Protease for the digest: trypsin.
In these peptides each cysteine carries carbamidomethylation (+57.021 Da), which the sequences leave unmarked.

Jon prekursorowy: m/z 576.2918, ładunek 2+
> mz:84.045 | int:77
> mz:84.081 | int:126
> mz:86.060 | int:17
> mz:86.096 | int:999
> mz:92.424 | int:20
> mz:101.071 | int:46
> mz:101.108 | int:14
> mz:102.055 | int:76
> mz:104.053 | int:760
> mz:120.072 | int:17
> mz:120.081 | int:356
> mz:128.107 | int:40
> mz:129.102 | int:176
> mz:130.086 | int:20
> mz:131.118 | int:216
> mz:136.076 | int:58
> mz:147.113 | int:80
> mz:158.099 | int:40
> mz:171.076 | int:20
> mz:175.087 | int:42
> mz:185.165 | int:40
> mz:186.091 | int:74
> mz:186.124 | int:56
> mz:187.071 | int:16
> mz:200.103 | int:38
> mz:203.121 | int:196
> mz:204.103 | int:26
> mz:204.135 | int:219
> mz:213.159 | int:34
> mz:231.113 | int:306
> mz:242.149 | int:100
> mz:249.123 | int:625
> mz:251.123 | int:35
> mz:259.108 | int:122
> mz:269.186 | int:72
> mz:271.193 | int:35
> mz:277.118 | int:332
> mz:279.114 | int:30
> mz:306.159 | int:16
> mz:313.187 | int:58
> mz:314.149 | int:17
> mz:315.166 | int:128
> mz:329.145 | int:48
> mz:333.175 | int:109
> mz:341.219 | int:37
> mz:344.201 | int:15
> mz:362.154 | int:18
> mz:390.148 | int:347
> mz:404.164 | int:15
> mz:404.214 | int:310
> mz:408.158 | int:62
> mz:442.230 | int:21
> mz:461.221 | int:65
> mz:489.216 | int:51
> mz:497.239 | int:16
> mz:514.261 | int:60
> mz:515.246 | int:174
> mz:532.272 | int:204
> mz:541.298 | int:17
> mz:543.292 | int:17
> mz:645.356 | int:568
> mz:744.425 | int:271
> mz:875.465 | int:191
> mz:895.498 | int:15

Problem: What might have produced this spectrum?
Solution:
* EFMVLQAEGK	secure, 99%

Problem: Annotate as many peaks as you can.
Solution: 147.113 -> y_1 +K, 204.135 -> y_2 +G, 333.175 -> y_3 +E, 404.214 -> y_4 +A, 532.272 -> y_5 +Q, 645.356 -> y_6 +L, 744.425 -> y_7 +V, 875.465 -> y_8 +M, 277.118 -> b_2 +EF, 408.158 -> b_3 +M, 129.102 -> y_1-H2O, 130.086 -> y_1-NH3, 186.124 -> y_2-H2O, 315.166 -> y_3-H2O, 514.261 -> y_5-H2O, 515.246 -> y_5-NH3, 259.108 -> b_2-H2O, 390.148 -> b_3-H2O, 489.216 -> b_4-H2O, 102.055 -> a_1, 249.123 -> a_2, 185.165 -> internal VL-CO, 187.071 -> internal EG, 200.103 -> internal QA, 213.159 -> internal VL, 242.149 -> internal LQ, 251.123 -> internal FM-CO, 279.114 -> internal FM, 313.187 -> internal LQA, 329.145 -> internal QAE, 341.219 -> internal VLQ, 344.201 -> internal MVL, 442.230 -> internal LQAE, 84.045 -> E-H2O immonium, 84.081 -> K-NH3 immonium, 86.096 -> L/I immonium, 101.071 -> Q immonium, 101.108 -> K immonium, 104.053 -> M immonium, 120.081 -> F immonium

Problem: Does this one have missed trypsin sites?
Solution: No missed cleavages.